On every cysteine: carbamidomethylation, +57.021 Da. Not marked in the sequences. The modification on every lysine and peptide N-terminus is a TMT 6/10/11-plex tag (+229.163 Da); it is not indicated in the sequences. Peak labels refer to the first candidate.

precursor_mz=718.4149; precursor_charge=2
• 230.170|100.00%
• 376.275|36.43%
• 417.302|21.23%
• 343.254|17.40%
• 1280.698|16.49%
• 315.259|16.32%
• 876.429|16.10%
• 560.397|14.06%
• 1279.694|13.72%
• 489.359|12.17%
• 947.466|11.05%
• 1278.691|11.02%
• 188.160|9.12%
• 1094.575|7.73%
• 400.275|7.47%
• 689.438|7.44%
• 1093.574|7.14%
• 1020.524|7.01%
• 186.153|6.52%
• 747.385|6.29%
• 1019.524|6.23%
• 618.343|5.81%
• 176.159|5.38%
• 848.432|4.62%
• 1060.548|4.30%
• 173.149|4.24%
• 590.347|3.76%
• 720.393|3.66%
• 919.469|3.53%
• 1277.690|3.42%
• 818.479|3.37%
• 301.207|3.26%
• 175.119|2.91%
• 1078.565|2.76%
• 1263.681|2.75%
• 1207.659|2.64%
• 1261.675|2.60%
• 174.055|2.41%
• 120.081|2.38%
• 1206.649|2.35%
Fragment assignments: 376.275 y1, 489.359 y2, 560.397 y3, 689.438 y4, 818.479 y5, 1093.574 y7, 343.254 b1, 400.275 b2, 618.343 b3, 747.385 b4, 876.429 b5, 947.466 b6, 1060.548 b7, 1019.524 y6-NH3, 315.259 a1, 590.347 a3, 848.432 a5, 919.469 a6, 230.170 intact tag, 1020.524 y6-NH3 M+1, 1094.575 y7 M+1
Assignment: LGW[+31.9898]EEALK [strong]
Modified residues: dioxidation on W3
Molecular formula: C60[13C]8H108N12[15N]2O19
Precursor mass error: +2.0 ppm
Matched intensity: 72%
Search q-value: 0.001
Protein: Nebulin (Neb, A0A571BF58)
Protein positions: 2269-2276
Species: Mus musculus

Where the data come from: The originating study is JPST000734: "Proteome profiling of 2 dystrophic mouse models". Species: Mus musculus. The proteins were cleaved with trypsin. Instrument: Q Exactive; fragmentation: HCD.